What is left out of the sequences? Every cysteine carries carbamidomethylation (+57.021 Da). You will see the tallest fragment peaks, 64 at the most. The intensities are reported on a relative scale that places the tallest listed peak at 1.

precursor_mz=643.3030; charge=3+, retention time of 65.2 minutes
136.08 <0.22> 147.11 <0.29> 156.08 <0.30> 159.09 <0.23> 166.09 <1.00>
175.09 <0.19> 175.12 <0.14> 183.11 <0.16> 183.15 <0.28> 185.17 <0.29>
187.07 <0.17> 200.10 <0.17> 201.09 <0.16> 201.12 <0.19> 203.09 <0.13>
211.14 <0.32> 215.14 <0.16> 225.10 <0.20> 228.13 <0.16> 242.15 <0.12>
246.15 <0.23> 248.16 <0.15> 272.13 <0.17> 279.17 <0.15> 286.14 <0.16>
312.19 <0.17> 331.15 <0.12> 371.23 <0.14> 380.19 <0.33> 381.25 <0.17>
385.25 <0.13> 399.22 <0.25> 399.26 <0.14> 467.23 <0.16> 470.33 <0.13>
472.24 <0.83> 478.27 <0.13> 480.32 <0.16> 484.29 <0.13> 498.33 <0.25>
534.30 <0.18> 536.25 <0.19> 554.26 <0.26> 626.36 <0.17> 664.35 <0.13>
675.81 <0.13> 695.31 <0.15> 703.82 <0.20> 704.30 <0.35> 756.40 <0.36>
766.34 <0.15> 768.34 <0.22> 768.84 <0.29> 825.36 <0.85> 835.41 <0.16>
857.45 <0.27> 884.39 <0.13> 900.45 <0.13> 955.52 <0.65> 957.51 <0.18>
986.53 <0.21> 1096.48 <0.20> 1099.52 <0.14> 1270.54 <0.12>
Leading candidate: LEHSSPDSRPDQGENLF
Conf.: 99%
Modifications: none
Precursor mass error: +8.5 ppm
Backbone bonds with an ion: 8 of 16
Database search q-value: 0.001
Organism: Nematostella vectensis
Precursor neutral mass: 1926.887 Da
Ions assigned: y1 166.09 | a2 215.14 | internal-SSP 272.13 | y2 279.17 | b3 380.19 | b4 467.23 | b5-H2O 536.25 | b5 554.26 | b13-NH3++ 695.31 | b13++ 703.82 | b7 766.34 | b14++ 768.34 | b14++ 13C 768.84 | b15++ 825.36

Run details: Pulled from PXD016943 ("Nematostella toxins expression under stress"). The sample was obtained from Nematostella vectensis. Sample conditions: material: whole polyps (3 females pooled); strain: North Carolina population; treatment: control (20 °C, normal conditions). Proteins were proteolysed with trypsin. Acquisition: HCD on Q Exactive.